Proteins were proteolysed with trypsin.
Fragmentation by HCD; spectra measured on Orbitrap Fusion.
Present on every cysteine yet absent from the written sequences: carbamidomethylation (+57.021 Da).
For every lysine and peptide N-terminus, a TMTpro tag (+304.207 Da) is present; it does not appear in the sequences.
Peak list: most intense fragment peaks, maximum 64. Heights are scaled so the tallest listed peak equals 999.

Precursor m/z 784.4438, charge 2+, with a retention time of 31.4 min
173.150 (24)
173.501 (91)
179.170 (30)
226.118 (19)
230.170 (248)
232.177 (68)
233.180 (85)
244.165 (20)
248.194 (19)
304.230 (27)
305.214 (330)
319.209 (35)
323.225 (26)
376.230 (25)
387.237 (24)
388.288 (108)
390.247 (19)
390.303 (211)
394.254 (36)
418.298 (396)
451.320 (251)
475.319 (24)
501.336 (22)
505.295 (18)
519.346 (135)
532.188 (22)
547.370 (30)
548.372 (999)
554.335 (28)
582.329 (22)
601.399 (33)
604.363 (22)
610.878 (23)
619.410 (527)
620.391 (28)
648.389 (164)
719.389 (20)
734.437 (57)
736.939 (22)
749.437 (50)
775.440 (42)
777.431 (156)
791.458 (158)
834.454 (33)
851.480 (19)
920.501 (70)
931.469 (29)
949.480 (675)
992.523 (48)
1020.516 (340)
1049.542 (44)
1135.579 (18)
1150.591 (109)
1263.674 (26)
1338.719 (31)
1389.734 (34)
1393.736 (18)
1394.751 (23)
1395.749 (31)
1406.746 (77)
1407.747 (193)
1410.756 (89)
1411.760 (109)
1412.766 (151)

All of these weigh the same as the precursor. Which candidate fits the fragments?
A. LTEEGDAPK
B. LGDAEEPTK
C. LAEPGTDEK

LTEEGDAPK (A).

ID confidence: 99%
Annotation: 305.21 intact tag | 390.30 a1 | 418.30 b1 | 451.32 y1 | 501.34 b2-H2O | 519.35 b2 | 548.37 y2 | 601.40 y3-H2O | 619.41 y3 | 620.39 a3 | 648.39 b3 | 734.44 y4 | 749.44 a4 | 775.44 precursor-H2O++ | 777.43 b4 | 791.46 y5 | 834.45 b5 | 920.50 y6 | 931.47 b6-H2O | 949.48 b6 | 992.52 a7 | 1020.52 b7 | 1049.54 y7 | 1150.59 y8